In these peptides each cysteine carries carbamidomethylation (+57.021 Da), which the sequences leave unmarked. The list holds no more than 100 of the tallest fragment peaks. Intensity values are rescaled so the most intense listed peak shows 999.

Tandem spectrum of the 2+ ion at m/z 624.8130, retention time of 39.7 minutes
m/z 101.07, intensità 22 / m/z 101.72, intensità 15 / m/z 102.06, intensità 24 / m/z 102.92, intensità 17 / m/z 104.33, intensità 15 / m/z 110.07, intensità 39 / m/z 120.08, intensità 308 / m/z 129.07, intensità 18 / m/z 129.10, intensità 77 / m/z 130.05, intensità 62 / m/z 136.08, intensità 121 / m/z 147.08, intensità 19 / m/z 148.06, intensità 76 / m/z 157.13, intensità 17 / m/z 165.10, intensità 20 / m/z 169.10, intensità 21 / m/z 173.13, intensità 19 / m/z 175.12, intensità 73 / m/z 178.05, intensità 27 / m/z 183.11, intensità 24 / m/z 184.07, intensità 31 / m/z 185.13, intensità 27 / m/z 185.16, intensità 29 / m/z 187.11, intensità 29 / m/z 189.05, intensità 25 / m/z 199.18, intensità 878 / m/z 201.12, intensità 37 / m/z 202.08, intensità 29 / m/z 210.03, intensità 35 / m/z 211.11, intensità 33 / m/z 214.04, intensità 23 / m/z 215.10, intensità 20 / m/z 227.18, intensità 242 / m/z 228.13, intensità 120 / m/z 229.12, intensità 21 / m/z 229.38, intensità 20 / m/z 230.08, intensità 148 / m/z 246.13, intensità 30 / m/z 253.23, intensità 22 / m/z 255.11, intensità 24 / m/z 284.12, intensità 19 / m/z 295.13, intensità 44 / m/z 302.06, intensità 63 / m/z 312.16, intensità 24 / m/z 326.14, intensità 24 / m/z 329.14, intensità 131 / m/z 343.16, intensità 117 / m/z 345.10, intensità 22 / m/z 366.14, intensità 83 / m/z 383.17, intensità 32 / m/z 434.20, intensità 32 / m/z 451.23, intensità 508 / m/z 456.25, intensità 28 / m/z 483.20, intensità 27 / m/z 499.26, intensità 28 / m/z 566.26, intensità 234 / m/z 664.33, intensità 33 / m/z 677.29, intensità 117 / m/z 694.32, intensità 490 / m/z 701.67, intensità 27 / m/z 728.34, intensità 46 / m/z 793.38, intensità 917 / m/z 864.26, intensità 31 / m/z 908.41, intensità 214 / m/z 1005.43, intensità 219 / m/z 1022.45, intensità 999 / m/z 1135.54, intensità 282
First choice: ILNDVQDRFE
Posterior probability: 99%
Modified residues: none
Monoisotopic mass: 1247.6146 Da
Share of listed intensity explained: 83%
Bond coverage: 9 of 9
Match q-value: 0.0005
Peptide ends: one end was not made by the enzyme
Order taken from the database: none
Fragment ions:
| m/z | ion |
|---|---|
| 101.07 | immonium Q |
| 102.06 | immonium E |
| 120.08 | immonium F |
| 130.05 | y1-H2O |
| 148.06 | y1 |
| 187.11 | internal DV-CO |
| 199.18 | a2 |
| 202.08 | internal ND-CO |
| 215.10 | internal DV |
| 227.18 | b2 |
| 228.13 | internal LN |
| 230.08 | internal ND |
| 295.13 | y2 |
| 329.14 | internal NDV |
| 343.16 | internal LND |
| 434.20 | y3-NH3 |
| 451.23 | y3 |
| 456.25 | b4 |
| 499.26 | internal VQDR |
| 566.26 | y4 |
| 677.29 | y5-NH3 |
| 694.32 | y5 |
| 793.38 | y6 |
| 908.41 | y7 |
| 1005.43 | y8-NH3 |
| 1022.45 | y8 |
| 1135.54 | y9 |

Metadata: The specimen is from Mus musculus. Peptides were produced with trypsin as the protease. What were the spectra measured on? Q Exactive HF.